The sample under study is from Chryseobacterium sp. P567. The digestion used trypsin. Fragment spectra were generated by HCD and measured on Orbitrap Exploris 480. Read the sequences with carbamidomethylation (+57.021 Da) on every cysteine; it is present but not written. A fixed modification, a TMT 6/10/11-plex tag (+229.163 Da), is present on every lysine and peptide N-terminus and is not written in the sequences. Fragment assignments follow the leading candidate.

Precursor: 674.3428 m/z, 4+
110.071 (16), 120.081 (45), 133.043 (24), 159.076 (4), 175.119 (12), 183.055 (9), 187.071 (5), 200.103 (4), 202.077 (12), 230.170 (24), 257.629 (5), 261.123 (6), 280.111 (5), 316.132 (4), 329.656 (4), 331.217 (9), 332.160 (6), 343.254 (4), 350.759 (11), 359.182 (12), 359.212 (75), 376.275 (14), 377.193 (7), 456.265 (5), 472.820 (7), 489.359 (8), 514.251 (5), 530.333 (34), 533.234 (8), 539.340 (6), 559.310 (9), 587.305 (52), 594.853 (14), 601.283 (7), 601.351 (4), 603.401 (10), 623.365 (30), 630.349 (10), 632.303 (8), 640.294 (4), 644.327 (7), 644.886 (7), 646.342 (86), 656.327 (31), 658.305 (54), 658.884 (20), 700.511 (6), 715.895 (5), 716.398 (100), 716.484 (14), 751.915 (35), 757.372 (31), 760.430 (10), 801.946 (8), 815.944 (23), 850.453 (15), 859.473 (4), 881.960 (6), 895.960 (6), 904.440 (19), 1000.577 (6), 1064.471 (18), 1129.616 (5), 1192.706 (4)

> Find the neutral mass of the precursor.
The value is 2693.342 Da, the product of (m/z − 1.00728) and 4.

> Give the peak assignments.
175.119 = y1+ +R, 377.193 = y2+ +W(+15.99), 514.251 = y3+ +H, 257.629 = y3++, 601.283 = y4+ +S, 658.305 = y5+ +G, 329.656 = y5++, 757.372 = y6+ +V, 904.440 = y7+ +F, 1064.471 = y8+ +C, 343.254 = b1+ +I, 700.511 = b2+ +K, 350.759 = b2++, 472.820 = b4++ +PF, 530.333 = b5++ +D, 594.853 = b6++ +E, 623.365 = b7++ +G, 658.884 = b8++ +A, 716.398 = b9++ +D, 751.915 = b10++ +A, 815.944 = b11++ +Q, 895.960 = b12++ +C, 359.182 = y2-H2O+, 640.294 = y5-H2O+, 159.076 = int(EG-CO), 187.071 = int(EG), 200.103 = int(AQ), 110.071 = immonium H, 120.081 = immonium F, 133.043 = immonium C(cam), 230.170 = intact tag

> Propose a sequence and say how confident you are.
IKPFDEGADAQCFVGSHW(+15.99)R
How sure: 90%

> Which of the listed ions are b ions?
b1, b2, b4, b5, b6, b7, b8, b9, b10, b11 and b12.

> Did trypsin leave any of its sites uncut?
None.

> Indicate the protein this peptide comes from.
Uncharacterized protein (EG352_20955, A0A1Z3VXI4, Chryseobacterium indologenes), residues 55 to 73; number of other genes with the same peptide: 2.

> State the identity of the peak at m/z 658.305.
The ion at m/z 658.305 is y5+, corresponding to the last 5 residues (GSHWR), charge 1+.